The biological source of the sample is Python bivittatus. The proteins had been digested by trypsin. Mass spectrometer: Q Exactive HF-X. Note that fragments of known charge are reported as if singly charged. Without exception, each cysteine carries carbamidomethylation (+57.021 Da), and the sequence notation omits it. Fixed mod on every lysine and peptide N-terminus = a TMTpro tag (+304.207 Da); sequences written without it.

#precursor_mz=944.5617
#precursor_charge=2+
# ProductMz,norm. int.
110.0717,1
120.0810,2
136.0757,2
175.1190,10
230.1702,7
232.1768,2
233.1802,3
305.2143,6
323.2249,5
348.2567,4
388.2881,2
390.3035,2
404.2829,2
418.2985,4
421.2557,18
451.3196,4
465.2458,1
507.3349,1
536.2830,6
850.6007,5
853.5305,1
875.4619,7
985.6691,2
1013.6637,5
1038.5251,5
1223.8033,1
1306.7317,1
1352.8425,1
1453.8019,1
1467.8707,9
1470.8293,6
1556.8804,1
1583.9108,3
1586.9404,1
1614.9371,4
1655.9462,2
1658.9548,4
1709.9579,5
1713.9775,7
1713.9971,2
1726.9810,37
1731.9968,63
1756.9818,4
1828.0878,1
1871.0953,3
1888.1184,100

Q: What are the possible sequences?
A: {"LKYPLEDFVR": "99%"}

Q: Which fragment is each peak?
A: y1 175.1190; y3 421.2557; y4 536.2830; y7 875.4619; y8 1038.5251; y9 1470.8293; b1 418.2985; b2 850.6007; b3 1013.6637; b5 1223.8033; b6 1352.8425; b7 1467.8707; b8 1614.9371; b9 1713.9971; y9-NH3 1453.8019; a1 390.3035; a3 985.6691; a8 1586.9404; parent 1888.1184; imm. F 120.0810; imm. Y 136.0757; tag ion 305.2143

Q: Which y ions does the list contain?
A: y1, y3, y4, y7, y8 and y9.

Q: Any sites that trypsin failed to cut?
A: Missed cleavages: 1; C-terminal to K2.